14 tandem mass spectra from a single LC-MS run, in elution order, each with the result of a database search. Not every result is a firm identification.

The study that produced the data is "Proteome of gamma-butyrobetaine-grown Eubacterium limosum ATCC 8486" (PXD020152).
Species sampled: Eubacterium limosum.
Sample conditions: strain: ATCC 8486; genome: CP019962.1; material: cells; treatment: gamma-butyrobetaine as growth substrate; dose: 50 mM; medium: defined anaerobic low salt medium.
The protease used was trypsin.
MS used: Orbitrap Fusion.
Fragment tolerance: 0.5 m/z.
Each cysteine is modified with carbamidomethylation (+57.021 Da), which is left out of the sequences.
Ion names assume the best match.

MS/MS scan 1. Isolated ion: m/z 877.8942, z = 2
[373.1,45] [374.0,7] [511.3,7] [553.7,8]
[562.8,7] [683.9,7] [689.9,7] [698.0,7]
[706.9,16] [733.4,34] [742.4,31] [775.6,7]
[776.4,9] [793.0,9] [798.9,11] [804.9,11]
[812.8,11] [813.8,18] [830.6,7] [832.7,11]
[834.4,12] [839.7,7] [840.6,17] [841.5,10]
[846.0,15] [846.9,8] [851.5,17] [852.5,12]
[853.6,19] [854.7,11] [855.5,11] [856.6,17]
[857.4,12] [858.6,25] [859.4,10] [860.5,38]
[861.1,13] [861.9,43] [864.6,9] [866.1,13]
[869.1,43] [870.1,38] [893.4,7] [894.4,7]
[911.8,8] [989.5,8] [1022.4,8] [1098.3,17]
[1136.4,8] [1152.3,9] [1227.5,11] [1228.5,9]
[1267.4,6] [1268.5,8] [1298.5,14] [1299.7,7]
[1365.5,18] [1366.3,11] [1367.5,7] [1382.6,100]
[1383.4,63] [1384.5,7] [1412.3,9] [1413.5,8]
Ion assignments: 373.1 = y3+, 733.4 = y6+, 1098.3 = y9+, 1227.5 = y10+, 1298.5 = y11+, 1412.3 = y12+, 706.9 = y12++, 742.4 = y13++, 798.9 = y14++, 834.4 = y15++, 1022.4 = b10+, 1136.4 = b11+, 1267.4 = b12+, 1382.6 = b13+, 804.9 = b15++, 511.3 = b6-NH3+, 1365.5 = b13-NH3+, 869.1 = precursor-H2O++, 374.0 = y3+ M+1, 1228.5 = y10+ M+1, 1299.7 = y11+ M+1, 1366.3 = b13-NH3+ M+1, 1383.4 = b13+ M+1, 1413.5 = y12+ M+1
Leading candidate: SALANAENNHNMDPEK
Probability: 0.99
Intensity explained: 50%

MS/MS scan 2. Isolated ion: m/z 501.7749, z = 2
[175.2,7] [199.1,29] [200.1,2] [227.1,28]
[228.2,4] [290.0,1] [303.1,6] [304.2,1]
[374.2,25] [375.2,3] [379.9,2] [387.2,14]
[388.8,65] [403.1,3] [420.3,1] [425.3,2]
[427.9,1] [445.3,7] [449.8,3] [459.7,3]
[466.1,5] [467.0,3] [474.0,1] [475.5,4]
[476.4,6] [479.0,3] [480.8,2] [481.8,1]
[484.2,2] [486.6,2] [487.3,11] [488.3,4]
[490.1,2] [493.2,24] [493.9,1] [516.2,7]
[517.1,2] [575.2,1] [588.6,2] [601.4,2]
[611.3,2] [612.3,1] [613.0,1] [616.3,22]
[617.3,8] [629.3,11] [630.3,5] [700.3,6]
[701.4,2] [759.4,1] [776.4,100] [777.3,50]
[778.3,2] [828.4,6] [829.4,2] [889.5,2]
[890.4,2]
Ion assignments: 175.2 = y1+, 303.1 = y2+, 374.2 = y3+, 487.3 = y4+, 616.3 = y5+, 776.4 = y6+, 388.8 = y6++, 445.3 = y7++, 227.1 = b2+, 387.2 = b3+, 516.2 = b4+, 629.3 = b5+, 700.3 = b6+, 828.4 = b7+, 199.1 = a2+, 375.2 = y3+ M+1, 517.1 = b4+ M+1, 617.3 = y5+ M+1, 630.3 = b5+ M+1, 701.4 = b6+ M+1, 777.3 = y6+ M+1, 829.4 = b7+ M+1
Leading candidate: IICELAQR
Probability: 0.99
Intensity explained: 81%

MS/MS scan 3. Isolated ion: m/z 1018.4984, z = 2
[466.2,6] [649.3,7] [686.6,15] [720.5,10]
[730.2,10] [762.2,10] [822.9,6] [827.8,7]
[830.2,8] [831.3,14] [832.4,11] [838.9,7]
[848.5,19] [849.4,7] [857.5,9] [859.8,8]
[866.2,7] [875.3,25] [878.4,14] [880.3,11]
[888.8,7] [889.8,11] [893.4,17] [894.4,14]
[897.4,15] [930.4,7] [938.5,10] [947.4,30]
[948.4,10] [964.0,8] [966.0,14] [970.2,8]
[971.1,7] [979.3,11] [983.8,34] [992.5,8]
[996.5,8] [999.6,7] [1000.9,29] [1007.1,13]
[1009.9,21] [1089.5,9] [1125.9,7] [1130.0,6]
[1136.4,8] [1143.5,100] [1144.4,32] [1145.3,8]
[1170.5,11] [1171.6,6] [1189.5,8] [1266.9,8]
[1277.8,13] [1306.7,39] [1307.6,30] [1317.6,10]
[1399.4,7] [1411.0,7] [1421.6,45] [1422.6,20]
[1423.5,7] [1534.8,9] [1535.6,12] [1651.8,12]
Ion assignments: 848.5 = y7+, 947.4 = y8+, 1143.5 = y10+, 1306.7 = y11+, 1421.6 = y12+, 1534.8 = y13+, 897.4 = y16++, 730.2 = b7+, 893.4 = b8+, 1089.5 = b10+, 830.2 = y7-H2O+, 831.3 = y7-NH3+, 930.4 = y8-NH3+, 875.3 = b8-H2O+, 849.4 = y7+ M+1, 948.4 = y8+ M+1, 1144.4 = y10+ M+1, 1307.6 = y11+ M+1, 1422.6 = y12+ M+1
Leading candidate: IEGTTIDYPVVQTDNNEK
Probability: 0.90
Intensity explained: 49%

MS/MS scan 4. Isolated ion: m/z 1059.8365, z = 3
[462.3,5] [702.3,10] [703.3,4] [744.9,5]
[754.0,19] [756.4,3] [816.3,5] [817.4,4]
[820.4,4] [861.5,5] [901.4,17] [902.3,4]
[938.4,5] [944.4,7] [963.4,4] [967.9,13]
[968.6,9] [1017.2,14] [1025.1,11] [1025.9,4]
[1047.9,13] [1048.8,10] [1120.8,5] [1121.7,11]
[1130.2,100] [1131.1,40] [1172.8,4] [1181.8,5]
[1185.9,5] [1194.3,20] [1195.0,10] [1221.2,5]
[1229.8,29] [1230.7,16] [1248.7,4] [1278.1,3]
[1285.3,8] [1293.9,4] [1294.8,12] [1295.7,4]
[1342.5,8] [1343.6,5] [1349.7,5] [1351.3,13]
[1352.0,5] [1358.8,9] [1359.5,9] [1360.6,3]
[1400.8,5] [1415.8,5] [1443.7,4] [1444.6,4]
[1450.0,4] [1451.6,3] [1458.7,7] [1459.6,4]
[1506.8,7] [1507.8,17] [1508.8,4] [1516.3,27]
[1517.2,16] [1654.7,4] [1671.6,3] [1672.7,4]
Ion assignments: 462.3 = y4+, 816.3 = y7+, 963.4 = y8+, 1248.7 = y10+, 1506.8 = y12+, 1025.1 = y17++, 1130.2 = y19++, 1194.3 = y20++, 1229.8 = y21++, 1351.3 = y23++, 1415.8 = y24++, 967.9 = y25+++, 1017.2 = y26+++, 1671.6 = b15+, 1181.8 = b20++, 1358.8 = b23++, 1458.7 = b25++, 1516.3 = b26++, 1359.5 = y11-H2O+, 1349.7 = b23-H2O++, 702.3 = b6-H2O+ or y6-NH3+, 754.0 = y12++ or y19+++, 1285.3 = b22-H2O++ or y22-H2O++, 1342.5 = y23-H2O++ or y23-NH3++, 1672.7 = b15+ M+1
Leading candidate: EFAENEAKPIAQEVDEEERFPQETVDK
Probability: 0.99
Intensity explained: 54%

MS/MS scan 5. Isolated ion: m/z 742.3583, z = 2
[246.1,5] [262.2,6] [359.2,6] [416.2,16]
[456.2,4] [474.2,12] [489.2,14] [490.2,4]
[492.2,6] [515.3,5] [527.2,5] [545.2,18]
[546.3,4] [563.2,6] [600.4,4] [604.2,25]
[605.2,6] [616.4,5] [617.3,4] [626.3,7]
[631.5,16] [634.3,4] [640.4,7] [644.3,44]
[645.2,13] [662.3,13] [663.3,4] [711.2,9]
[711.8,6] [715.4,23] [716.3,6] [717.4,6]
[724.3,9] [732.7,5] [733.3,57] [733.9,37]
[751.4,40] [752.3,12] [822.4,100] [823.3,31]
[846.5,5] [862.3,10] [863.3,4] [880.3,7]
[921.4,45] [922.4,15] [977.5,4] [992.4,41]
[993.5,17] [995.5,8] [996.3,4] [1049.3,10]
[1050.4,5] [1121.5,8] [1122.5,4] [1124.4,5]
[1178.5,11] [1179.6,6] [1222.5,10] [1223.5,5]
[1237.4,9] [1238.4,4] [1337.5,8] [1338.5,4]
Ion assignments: 262.2 = y2+, 489.2 = y4+, 604.2 = y5+, 751.4 = y6+, 822.4 = y7+, 921.4 = y8+, 992.4 = y9+, 1121.5 = y10+, 1178.5 = y11+, 640.4 = y12++, 492.2 = b5+, 563.2 = b6+, 662.3 = b7+, 880.3 = b9+, 995.5 = b10+, 1222.5 = b12+, 1337.5 = b13+, 631.5 = y12-H2O++, 474.2 = b5-H2O+, 545.2 = b6-H2O+, 644.3 = b7-H2O+, 715.4 = b8-H2O+, 862.3 = b9-H2O+, 977.5 = b10-H2O+, 634.3 = a7+, 490.2 = y4+ M+1, 546.3 = b6-H2O+ M+1, 605.2 = y5+ M+1, 645.2 = b7-H2O+ M+1, 663.3 = b7+ M+1, 752.3 = y6+ M+1, 823.3 = y7+ M+1, 863.3 = b9-H2O+ M+1, 922.4 = y8+ M+1, 993.5 = y9+ M+1, 996.3 = b10+ M+1, 1122.5 = y10+ M+1, 1179.6 = y11+ M+1, 1223.5 = b12+ M+1, 1338.5 = b13+ M+1
Leading candidate: FGTGEAVAFDNIDK
Probability: 0.99
Intensity explained: 72%

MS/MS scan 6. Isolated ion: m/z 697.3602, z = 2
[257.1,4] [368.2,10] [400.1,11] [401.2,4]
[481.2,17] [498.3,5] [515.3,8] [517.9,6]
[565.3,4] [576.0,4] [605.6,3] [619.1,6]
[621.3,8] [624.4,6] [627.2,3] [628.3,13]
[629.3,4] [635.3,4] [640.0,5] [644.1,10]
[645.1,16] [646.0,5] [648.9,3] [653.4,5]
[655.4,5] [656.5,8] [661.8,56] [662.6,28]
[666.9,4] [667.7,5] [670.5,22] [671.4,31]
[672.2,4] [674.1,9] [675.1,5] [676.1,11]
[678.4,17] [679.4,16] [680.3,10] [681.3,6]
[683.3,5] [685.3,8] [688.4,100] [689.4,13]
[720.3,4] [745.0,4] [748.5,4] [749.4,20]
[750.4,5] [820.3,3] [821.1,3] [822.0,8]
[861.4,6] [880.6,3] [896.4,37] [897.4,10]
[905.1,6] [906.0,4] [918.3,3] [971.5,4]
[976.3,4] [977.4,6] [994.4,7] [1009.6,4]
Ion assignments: 400.1 = y4+, 515.3 = y5+, 678.4 = y6+, 749.4 = y7+, 896.4 = y8+, 1009.6 = y9+, 257.1 = b3+, 645.1 = b6+, 994.4 = b9+, 368.2 = b4-NH3+, 481.2 = b5-NH3+, 627.2 = b6-H2O+, 628.3 = b6-NH3+, 861.4 = b8-H2O+, 977.4 = b9-NH3+, 688.4 = precursor-H2O++, 401.2 = y4+ M+1, 629.3 = b6-NH3+ M+1, 646.0 = b6+ M+1, 750.4 = y7+ M+1, 897.4 = y8+ M+1
Leading candidate: QGAQIFAYDPVGK
Probability: 0.99
Intensity explained: 45%

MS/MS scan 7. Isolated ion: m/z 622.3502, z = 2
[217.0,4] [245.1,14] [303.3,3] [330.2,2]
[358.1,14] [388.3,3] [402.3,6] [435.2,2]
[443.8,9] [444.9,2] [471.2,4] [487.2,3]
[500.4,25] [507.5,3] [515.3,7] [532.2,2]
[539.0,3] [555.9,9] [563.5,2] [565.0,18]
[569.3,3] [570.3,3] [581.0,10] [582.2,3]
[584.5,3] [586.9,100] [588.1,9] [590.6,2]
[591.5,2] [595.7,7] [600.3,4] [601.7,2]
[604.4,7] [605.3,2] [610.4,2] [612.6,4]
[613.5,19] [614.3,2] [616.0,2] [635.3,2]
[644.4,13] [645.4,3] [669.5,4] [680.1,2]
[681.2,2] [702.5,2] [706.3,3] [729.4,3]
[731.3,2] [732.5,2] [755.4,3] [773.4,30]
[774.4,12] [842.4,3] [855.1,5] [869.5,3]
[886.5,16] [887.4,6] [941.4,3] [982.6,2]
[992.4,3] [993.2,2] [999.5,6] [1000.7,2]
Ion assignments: 303.3 = y2+, 402.3 = y3+, 515.3 = y4+, 644.4 = y5+, 773.4 = y6+, 886.5 = y7+, 443.8 = y7++, 500.4 = y8++, 565.0 = y9++, 245.1 = b2+, 358.1 = b3+, 471.2 = b4+, 600.3 = b5+, 729.4 = b6+, 842.4 = b7+, 941.4 = b8+, 755.4 = y6-H2O+, 869.5 = y7-NH3+, 555.9 = y9-H2O++, 217.0 = a2+, 613.5 = precursor-H2O++, 645.4 = y5+ M+1, 774.4 = y6+ M+1, 887.4 = y7+ M+1
Leading candidate: DELLEELVKR
Probability: 0.99
Intensity explained: 51%

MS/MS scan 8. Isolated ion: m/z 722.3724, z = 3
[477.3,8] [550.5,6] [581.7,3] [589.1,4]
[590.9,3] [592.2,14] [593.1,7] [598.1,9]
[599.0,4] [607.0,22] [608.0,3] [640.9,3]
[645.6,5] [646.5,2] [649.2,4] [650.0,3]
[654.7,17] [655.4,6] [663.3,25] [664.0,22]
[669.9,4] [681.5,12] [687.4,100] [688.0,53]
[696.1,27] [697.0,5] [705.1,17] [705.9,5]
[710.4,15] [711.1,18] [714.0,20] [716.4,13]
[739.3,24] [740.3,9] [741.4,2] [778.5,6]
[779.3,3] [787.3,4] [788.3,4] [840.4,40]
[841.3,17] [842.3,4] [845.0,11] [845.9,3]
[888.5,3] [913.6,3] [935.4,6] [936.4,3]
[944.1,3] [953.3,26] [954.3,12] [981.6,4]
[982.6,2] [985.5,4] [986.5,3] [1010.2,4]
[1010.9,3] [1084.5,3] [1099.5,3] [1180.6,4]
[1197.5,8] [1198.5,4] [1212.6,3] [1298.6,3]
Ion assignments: 477.3 = y5+, 592.2 = y6+, 739.3 = y7+, 840.4 = y8+, 1180.6 = y11+, 590.9 = y11++, 985.5 = b9+, 1099.5 = b10+, 550.5 = b10++, 1212.6 = b11+, 607.0 = b11++, 663.3 = b12++, 714.0 = b13++, 845.0 = b15++, 888.5 = b16++, 981.6 = b18++, 935.4 = y9-H2O+, 598.1 = b11-H2O++, 705.1 = b13-H2O++, 953.3 = b17++ or y9+, 716.4 = precursor-H2O+++, 593.1 = y6+ M+1, 740.3 = y7+ M+1, 841.3 = y8+ M+1, 986.5 = b9+ M+1
Leading candidate: KPITEDSTLNLLTFDSEGGK
Probability: 0.99
Intensity explained: 44%

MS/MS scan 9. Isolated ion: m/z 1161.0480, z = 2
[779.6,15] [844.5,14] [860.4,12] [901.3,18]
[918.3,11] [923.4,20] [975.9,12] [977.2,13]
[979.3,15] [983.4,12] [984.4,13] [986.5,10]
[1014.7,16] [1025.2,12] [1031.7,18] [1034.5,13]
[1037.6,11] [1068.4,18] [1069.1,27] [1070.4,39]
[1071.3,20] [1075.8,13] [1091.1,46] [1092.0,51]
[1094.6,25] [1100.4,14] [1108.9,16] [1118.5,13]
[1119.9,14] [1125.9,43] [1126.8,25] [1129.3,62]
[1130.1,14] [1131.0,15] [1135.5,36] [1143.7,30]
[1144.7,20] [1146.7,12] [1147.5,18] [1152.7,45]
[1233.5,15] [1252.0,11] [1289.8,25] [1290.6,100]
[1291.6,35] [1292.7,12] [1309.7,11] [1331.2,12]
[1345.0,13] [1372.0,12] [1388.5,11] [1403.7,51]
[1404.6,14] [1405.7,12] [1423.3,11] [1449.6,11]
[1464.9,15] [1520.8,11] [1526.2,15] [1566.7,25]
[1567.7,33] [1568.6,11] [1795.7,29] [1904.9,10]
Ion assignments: 779.6 = y6+, 923.4 = y8+, 1070.4 = y9+, 1233.5 = y10+, 1290.6 = y11+, 1403.7 = y12+, 1566.7 = y13+, 1795.7 = y15+, 983.4 = y17++, 1068.4 = y19++, 918.3 = b9+, 901.3 = b9-NH3+, 1071.3 = y9+ M+1, 1291.6 = y11+ M+1, 1404.6 = y12+ M+1
Leading candidate: GQGLGLNDYLGYM(ox)GSTVEQFR
Probability: 0.99
Intensity explained: 31%

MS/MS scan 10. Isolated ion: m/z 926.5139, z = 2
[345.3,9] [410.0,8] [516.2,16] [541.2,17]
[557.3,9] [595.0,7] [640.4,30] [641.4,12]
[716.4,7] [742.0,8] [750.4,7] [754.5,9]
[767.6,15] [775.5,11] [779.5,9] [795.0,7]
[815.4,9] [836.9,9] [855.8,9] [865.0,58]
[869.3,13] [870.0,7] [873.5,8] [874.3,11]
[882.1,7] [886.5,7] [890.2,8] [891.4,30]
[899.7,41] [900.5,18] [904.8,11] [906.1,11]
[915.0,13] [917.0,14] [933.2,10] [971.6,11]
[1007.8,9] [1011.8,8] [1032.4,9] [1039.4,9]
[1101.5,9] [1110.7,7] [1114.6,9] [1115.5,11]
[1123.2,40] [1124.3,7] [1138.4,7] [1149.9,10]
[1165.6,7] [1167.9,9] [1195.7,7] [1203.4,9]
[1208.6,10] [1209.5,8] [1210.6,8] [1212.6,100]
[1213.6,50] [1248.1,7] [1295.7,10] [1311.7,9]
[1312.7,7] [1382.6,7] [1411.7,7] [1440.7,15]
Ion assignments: 345.3 = y3+, 557.3 = y5+, 1115.5 = y10+, 1212.6 = y11+, 1311.7 = y12+, 1440.7 = y13+, 891.4 = y17++, 541.2 = b6+, 640.4 = b7+, 1295.7 = b13+, 1195.7 = y11-NH3+, 882.1 = y17-H2O++, 641.4 = b7+ M+1, 1213.6 = y11+ M+1, 1312.7 = y12+ M+1
Leading candidate: AAVGIEVPNEESVIVGLR
Probability: 0.90
Intensity explained: 36%

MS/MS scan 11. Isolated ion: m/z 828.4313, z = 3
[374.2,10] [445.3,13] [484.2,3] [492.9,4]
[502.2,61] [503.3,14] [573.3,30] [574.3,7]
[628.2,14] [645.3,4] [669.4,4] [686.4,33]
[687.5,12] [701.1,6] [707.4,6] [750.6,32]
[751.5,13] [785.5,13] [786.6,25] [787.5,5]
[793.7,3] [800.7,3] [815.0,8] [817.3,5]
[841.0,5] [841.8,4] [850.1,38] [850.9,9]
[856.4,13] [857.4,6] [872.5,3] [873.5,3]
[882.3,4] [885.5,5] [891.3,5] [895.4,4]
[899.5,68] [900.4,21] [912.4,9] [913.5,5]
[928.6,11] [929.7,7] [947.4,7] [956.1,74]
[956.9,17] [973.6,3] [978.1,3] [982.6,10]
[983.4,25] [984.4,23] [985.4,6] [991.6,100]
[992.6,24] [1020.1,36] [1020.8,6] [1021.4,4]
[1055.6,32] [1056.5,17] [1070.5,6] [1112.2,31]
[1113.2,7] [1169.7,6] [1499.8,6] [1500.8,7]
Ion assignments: 374.2 = y3+, 445.3 = y4+, 502.2 = y5+, 573.3 = y6+, 686.4 = y7+, 785.5 = y8+, 856.4 = y9+, 492.9 = y10++, 707.4 = y14++, 1500.8 = y15+, 786.6 = y16++, 928.6 = y19++, 978.1 = y20++, 628.2 = b6+, 912.4 = b9+, 983.4 = b10+, 1070.5 = b11+, 701.1 = b14++, 1499.8 = b15+, 750.6 = b15++, 850.1 = b17++, 899.5 = b18++, 956.1 = b19++, 991.6 = b20++, 1020.1 = b21++, 1055.6 = b22++, 1112.2 = b23++, 484.2 = y5-H2O+, 669.4 = y7-NH3+, 895.4 = b9-NH3+, 841.0 = b17-H2O++, 982.6 = b20-H2O++, 503.3 = y5+ M+1, 574.3 = y6+ M+1, 687.5 = y7+ M+1, 857.4 = y9+ M+1, 913.5 = b9+ M+1
Leading candidate: VDGQEVGNLASSDQVQAVIAGAINK
Probability: 0.99
Intensity explained: 78%

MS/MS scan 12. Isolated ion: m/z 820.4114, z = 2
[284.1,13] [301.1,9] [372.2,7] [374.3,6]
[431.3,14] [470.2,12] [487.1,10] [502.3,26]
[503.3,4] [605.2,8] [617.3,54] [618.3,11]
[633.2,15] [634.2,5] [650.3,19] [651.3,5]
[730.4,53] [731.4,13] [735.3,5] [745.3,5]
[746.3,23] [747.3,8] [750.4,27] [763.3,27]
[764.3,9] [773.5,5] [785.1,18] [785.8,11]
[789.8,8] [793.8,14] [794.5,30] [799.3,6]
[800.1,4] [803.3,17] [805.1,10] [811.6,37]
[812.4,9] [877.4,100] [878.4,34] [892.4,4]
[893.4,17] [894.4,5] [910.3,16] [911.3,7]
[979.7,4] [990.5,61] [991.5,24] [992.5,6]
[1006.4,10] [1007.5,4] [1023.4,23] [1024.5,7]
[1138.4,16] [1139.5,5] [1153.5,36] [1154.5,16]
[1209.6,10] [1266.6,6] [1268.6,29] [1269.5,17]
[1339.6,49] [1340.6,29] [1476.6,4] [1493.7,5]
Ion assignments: 374.3 = y3+, 431.3 = y4+, 502.3 = y5+, 617.3 = y6+, 730.4 = y7+, 877.4 = y8+, 990.5 = y9+, 1153.5 = y10+, 1268.6 = y11+, 1339.6 = y12+, 301.1 = b2+, 372.2 = b3+, 487.1 = b4+, 650.3 = b5+, 763.3 = b6+, 910.3 = b7+, 1023.4 = b8+, 1138.4 = b9+, 1209.6 = b10+, 1266.6 = b11+, 1493.7 = b13+, 284.1 = b2-NH3+, 470.2 = b4-NH3+, 633.2 = b5-NH3+, 745.3 = b6-H2O+, 746.3 = b6-NH3+, 892.4 = b7-H2O+, 1006.4 = b8-NH3+, 1476.6 = b13-NH3+, 735.3 = a6+, 811.6 = precursor-H2O++, 503.3 = y5+ M+1, 618.3 = y6+ M+1, 634.2 = b5-NH3+ M+1, 651.3 = b5+ M+1, 731.4 = y7+ M+1, 747.3 = b6-NH3+ M+1, 764.3 = b6+ M+1, 878.4 = y8+ M+1, 911.3 = b7+ M+1, 991.5 = y9+ M+1, 1007.5 = b8-NH3+ M+1, 1024.5 = b8+ M+1, 1139.5 = b9+ M+1, 1154.5 = y10+ M+1, 1269.5 = y11+ M+1, 1340.6 = y12+ M+1
Leading candidate: WNADYLFLDAGNLK
Probability: 0.99
Intensity explained: 82%

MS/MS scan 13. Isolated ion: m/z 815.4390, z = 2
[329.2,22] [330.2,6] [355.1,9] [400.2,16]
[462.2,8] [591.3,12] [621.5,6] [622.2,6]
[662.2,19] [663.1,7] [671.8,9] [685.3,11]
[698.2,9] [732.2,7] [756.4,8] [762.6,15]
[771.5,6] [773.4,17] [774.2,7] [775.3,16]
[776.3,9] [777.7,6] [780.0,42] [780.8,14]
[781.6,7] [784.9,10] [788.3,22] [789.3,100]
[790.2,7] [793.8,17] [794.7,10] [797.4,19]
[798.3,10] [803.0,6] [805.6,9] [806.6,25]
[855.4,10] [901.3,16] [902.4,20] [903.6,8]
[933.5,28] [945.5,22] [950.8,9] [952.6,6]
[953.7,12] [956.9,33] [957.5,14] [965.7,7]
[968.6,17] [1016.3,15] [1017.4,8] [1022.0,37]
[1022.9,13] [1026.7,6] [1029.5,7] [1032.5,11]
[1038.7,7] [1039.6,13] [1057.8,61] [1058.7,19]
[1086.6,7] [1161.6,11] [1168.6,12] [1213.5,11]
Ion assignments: 462.2 = y4+, 591.3 = y5+, 662.2 = y6+, 775.3 = y7+, 945.5 = y9+, 1016.3 = y10+, 780.0 = y16++, 685.3 = b8+, 855.4 = b10+, 968.6 = b11+, 1039.6 = b12+, 1168.6 = b13+, 806.6 = precursor-H2O++, 663.1 = y6+ M+1, 776.3 = y7+ M+1, 1017.4 = y10+ M+1
Leading candidate: AGAAMVIAGLIAEGETR
Probability: 0.90
Intensity explained: 25%

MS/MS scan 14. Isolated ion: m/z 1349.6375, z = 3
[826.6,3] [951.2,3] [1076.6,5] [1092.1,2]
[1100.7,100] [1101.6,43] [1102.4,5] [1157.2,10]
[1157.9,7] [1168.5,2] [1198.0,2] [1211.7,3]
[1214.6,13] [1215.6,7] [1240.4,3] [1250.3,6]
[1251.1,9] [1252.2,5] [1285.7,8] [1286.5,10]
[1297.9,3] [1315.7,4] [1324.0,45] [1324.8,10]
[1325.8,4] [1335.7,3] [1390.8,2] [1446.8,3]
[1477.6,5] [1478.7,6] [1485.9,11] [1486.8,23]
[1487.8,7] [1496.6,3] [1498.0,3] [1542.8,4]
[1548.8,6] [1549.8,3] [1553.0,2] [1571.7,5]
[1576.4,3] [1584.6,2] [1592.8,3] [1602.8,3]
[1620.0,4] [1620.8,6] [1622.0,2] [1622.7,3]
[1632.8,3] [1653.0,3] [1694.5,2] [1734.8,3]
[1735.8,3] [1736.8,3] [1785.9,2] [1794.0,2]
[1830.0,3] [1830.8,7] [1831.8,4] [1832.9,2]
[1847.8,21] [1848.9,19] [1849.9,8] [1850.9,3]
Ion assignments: 1168.5 = y11+, 1100.7 = y20++, 1157.2 = y21++, 1214.6 = y22++, 1485.9 = y28++, 1542.8 = y29++, 1076.6 = b10+, 1548.8 = b15+, 1734.8 = b17+, 1847.8 = b18+, 1830.8 = b18-NH3+, 1549.8 = b15+ M+1, 1735.8 = b17+ M+1, 1831.8 = b18-NH3+ M+1, 1848.9 = b18+ M+1
Leading candidate: IINTSDVYGISSQVAADIPGFENCPTESALAQM(ox)AMMAK
Probability: 0.45
Alternatives: IINTSDVYGISSQVAADIPGFENCPTESALAQMAM(ox)MAK (0.35); IINTSDVYGISSQVAADIPGFENCPTESALAQMAMM(ox)AK (0.10)
The site of the modification is ambiguous.